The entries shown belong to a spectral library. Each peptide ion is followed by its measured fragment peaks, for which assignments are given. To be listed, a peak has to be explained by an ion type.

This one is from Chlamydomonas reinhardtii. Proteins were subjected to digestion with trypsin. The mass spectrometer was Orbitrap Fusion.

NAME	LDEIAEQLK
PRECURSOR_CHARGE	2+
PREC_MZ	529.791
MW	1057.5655
Peak m/z,relative abundance,Ion
130.086,0.23,y1-NH3
147.113,0.34,y1
201.123,0.56,a2
229.118,1.00,b2
260.197,0.33,y2
358.161,0.59,b3
388.254,0.30,y3
517.299,0.31,y4
588.335,0.97,y5
701.420,0.68,y6
830.460,0.44,y7
945.489,0.84,y8
$$$$
Assignment confidence: 99%

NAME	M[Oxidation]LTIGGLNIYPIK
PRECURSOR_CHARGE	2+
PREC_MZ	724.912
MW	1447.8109
Peak m/z,relative abundance,Ion
147.112,0.27,y1
233.131,0.99,a2
261.126,0.88,b2
357.249,1.00,y3
520.314,0.32,y4
974.558,0.43,y9
1087.630,0.44,y10
1188.690,0.36,y11
$$$$
Assignment confidence: 99%

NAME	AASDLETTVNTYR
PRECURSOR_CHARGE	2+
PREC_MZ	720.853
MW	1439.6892
Peak m/z,relative abundance,Ion
143.081,0.16,b2
175.119,0.12,y1
316.150,0.12,internal-SDL
338.181,0.11,y2
345.140,0.30,b4
458.223,0.16,b5
536.244,0.11,y4-NH3
553.273,0.29,y4
652.341,0.28,y5
753.389,0.32,y6
771.346,0.12,b8-H2O
854.437,0.70,y7
983.477,1.00,y8
1096.562,0.30,y9
1298.616,0.19,y11
$$$$
Assignment confidence: 99%

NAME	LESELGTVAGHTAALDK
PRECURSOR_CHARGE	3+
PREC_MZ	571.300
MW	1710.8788
Peak m/z,relative abundance,Ion
147.113,0.28,y1
215.139,1.00,a2
243.134,0.56,b2
262.140,0.25,y2
433.229,0.21,y9-H2O^2
442.234,0.24,y9^2
446.261,0.19,y4
533.293,0.19,y11-H2O^2
565.296,0.23,prec-H2O^3
618.344,0.32,y6
627.346,0.37,y13^2
735.381,0.73,y15^2
799.907,0.41,y16^2
812.426,0.37,y8
883.464,0.44,y9
1140.601,0.20,y12
$$$$
Assignment confidence: 99%